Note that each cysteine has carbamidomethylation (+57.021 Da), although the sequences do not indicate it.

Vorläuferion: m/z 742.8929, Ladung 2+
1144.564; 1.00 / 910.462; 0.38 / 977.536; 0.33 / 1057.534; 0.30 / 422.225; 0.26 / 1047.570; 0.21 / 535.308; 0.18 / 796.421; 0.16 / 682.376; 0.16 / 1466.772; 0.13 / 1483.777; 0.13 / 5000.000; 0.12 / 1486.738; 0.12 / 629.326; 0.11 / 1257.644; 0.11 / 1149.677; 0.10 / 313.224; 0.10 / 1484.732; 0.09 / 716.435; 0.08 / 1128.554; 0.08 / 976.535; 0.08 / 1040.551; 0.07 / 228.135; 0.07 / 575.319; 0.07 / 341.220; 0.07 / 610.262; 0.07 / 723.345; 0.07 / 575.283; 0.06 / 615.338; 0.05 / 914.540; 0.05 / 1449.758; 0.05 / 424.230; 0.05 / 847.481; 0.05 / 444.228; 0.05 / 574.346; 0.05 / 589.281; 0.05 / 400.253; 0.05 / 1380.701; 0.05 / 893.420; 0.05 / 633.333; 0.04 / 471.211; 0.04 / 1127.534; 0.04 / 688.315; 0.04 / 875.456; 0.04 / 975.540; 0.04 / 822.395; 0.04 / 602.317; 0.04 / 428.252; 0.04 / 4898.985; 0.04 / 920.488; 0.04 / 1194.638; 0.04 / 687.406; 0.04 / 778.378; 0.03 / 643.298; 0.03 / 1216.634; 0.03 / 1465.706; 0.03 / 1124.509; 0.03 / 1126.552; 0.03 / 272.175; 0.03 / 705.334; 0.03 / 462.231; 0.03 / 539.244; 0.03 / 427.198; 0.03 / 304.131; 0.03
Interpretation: GGLLSFNNFLSTSK (0.40); or GGLISFNNFLSTSK (0.40); or anything else (0.20)
These differ only by I and L, which have the same mass.
Measured neutral mass: 1483.771 Da
Matched peaks under the best match: {"228.135": "b3", "313.224": "a4", "341.220": "b4", "400.253": "a5", "422.225": "y4", "428.252": "b5", "462.231": "internal-LSFN", "535.308": "y5", "575.319": "b6", "629.326": "y11^2", "682.376": "y6", "796.421": "y7", "910.462": "y8", "1057.534": "y9", "1126.552": "y10-H2O", "1127.534": "y10-NH3", "1144.564": "y10", "1257.644": "y11"}

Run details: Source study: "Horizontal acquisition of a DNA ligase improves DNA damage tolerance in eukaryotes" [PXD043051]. Organism(s): Adineta vaga. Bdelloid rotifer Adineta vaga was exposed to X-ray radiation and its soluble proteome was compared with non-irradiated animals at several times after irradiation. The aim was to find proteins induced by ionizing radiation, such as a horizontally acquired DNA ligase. Recorded for this sample: material: whole animal soluble protein extract. Digestion enzyme: trypsin. MS instrument: timsTOF Pro.